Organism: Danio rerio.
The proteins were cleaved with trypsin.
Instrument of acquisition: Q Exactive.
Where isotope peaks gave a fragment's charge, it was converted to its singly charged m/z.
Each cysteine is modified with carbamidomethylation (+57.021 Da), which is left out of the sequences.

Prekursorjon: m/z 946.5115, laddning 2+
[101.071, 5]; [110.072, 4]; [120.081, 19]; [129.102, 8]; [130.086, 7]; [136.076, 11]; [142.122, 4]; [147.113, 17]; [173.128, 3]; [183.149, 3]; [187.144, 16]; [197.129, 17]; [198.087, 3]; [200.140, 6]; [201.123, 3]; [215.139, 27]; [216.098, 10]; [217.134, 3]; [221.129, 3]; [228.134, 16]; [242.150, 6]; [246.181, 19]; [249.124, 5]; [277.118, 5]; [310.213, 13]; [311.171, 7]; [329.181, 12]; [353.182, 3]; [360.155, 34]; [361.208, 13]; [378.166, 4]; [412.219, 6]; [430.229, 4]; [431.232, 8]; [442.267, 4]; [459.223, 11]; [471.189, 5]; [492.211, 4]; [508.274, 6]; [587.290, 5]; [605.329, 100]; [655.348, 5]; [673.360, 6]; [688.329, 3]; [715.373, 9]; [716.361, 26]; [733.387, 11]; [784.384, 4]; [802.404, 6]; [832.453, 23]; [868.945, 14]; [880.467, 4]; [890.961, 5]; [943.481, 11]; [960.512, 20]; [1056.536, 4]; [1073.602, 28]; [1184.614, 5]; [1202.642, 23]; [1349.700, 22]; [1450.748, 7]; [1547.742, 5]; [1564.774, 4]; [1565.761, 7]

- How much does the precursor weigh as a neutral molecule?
  M = (m/z − 1.00728) × 2 = 1891.008 Da.

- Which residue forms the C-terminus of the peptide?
  K = lysine.

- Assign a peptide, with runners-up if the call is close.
    LTLNTFELQVQPFDVK - secure

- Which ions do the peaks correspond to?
  * 147.113 = y1
* 246.181 = y2
* 361.208 = y3
* 508.274 = y4
* 605.329 = y5
* 733.387 = y6
* 832.453 = y7
* 960.512 = y8
* 1073.602 = y9
* 1202.642 = y10
* 1349.700 = y11
* 1450.748 = y12
* 215.139 = b2
* 442.267 = b4
* 129.102 = y1-H2O
* 130.086 = y1-NH3
* 715.373 = y6-H2O
* 716.361 = y6-NH3
* 943.481 = y8-NH3
* 1184.614 = y10-H2O
* 197.129 = b2-H2O
* 310.213 = b3-H2O
* 673.360 = b6-NH3
* 802.404 = b7-NH3
* 187.144 = a2
* 198.087 = internal NT-H2O
* 200.140 = internal LN-CO
* 216.098 = internal NT
* 221.129 = internal TF-CO
* 228.134 = internal LN
* 242.150 = internal LQ
* 249.124 = internal TF
* 277.118 = internal FE
* 311.171 = internal TLN-H2O
* 329.181 = internal TLN
* 360.155 = internal PFD
* 378.166 = internal TFE
* 430.229 = internal TLNT
* 459.223 = internal PFDV
* 492.211 = internal NTFE
* 101.071 = immonium Q
* 120.081 = immonium F

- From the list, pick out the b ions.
  b2 and b4.

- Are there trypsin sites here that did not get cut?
  No site was missed.

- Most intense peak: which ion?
  The peak at m/z 605.329 is assigned to y5, which represents the last 5 residues (PFDVK), charge 1+.

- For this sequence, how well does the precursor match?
  The theoretical value, m/z 946.5118, yields a relative error of -0.4 ppm.